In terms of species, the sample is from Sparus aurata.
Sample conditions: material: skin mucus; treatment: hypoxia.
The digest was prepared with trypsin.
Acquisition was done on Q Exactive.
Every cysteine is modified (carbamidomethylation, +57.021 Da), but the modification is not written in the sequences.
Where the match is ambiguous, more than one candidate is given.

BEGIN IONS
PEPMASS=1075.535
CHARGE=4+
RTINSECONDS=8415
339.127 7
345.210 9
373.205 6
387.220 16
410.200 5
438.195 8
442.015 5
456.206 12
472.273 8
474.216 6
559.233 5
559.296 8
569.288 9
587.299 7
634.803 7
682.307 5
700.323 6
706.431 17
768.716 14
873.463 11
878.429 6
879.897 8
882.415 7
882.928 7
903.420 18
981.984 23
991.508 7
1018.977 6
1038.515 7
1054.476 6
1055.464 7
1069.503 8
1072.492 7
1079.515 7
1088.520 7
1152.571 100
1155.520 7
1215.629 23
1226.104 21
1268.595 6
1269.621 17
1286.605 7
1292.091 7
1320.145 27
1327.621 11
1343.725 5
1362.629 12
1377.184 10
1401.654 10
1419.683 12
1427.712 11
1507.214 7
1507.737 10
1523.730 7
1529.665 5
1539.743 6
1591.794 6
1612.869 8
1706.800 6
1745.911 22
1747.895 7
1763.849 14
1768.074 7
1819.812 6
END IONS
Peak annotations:
472.273: y4
1215.629: y10
1343.725: y11
1745.911: y15
873.463: y15++
981.984: y17++
1152.571: y20++
768.716: y20+++
1226.104: y21++
1269.621: y22++
1320.145: y23++
1507.214: y26++
474.216: b5
587.299: b6
1072.492: b10
1286.605: b12
456.206: b5-H2O
569.288: b6-H2O
1054.476: b10-H2O
1055.464: b10-NH3
1155.520: b11-H2O
1268.595: b12-H2O
387.220: int SSVL
559.233: int PMLGC
Interpretation: EASSVLNQNETLCTITSFPMLGCPGFTKPEYRPTPVEK - highly likely, 90%
Mods: only the fixed ones
Theoretical neutral mass: 4298.0698 Da
Source protein: Glutamate--cysteine ligase (GCLC, A0A671YMG1)
Residues: 130-167
Taxon: Sparus aurata
Observed mass: 4298.111 Da
Stretches of unproven order: E1-V5, N7-E10, T11-L12, C13-I15, P19-L21, G22-C23, P24-T27, P29-T34, P35-K38